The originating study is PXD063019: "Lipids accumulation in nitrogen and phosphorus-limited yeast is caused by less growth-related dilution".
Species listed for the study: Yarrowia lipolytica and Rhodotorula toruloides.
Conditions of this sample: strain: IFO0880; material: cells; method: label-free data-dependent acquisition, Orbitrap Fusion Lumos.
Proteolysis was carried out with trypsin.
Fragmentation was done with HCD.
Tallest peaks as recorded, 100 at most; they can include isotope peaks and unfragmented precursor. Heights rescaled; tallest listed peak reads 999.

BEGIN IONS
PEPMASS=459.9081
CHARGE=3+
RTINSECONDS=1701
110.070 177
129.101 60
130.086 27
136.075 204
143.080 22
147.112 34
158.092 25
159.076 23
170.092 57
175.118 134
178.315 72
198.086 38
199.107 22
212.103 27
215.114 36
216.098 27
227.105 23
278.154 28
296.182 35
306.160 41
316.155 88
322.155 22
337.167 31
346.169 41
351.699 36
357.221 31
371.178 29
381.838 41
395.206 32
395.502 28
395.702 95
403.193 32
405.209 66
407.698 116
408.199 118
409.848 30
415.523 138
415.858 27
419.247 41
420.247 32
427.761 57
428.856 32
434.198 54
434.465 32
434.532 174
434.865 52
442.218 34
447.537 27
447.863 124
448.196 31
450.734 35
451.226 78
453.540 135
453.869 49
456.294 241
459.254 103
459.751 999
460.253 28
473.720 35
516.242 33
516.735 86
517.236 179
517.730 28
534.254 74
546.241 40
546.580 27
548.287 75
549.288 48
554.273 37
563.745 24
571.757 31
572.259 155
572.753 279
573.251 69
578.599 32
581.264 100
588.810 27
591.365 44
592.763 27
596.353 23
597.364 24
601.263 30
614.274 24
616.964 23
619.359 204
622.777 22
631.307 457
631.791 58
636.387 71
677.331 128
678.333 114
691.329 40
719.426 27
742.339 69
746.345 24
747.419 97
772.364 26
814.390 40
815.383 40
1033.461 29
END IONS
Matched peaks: 175.118: y1 +R, 405.209: y3 +TE, 534.254: y4 +E, 631.307: y5 +P, 316.155: y5++, 357.221: b3 +SRL, 456.294: b4 +V, 619.359: b5 +Y, 747.419: b6 +Q, 158.092: y1-NH3, 516.242: y4-H2O, 614.274: y5-NH3, 742.339: y6-NH3, 371.178: y6-H2O++, 591.365: a5, 719.426: a6, 136.075: imm Y
Call: SRLVYQPETER
Conf.: 0.99
Modifications: none; Molecular formula: C59H96N18O20; Monoisotopic mass: 1376.7048 Da; Mass error: -1.7 ppm; Intensity explained: 25%; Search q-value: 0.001; Neutral mass: 1376.702 Da; Residues the ladder does not order: S1-L3, T9-E10